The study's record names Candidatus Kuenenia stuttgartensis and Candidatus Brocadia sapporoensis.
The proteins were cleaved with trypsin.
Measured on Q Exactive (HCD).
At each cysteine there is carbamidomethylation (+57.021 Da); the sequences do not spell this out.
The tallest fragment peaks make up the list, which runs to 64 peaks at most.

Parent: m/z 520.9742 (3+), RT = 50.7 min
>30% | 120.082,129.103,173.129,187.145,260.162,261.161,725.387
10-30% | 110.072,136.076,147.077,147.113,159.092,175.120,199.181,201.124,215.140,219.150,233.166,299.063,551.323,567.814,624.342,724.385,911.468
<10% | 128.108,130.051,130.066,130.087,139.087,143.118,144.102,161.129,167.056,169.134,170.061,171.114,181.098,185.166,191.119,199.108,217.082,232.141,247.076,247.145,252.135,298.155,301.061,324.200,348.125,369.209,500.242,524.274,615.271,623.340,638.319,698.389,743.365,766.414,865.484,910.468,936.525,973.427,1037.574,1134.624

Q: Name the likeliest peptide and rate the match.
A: TVLLPTAVKYEQAK
Match confidence: high, 99%

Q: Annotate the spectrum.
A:
129.103	y1-H2O
130.087	y1-NH3
136.076	Imm-Y
147.113	y1
173.129	a2
201.124	b2
567.814	y10++
638.319	y5
766.414	y6
865.484	y7
936.525	y8
1037.574	y9
1134.624	y10

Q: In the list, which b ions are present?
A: b2.

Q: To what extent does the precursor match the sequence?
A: Against the calculated m/z of 520.9714, the error is +5.4 ppm.

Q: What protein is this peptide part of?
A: Small heat shock protein-like protein (hsp, Q1PXG9, Kuenenia stuttgartiensis), residues 105 to 118.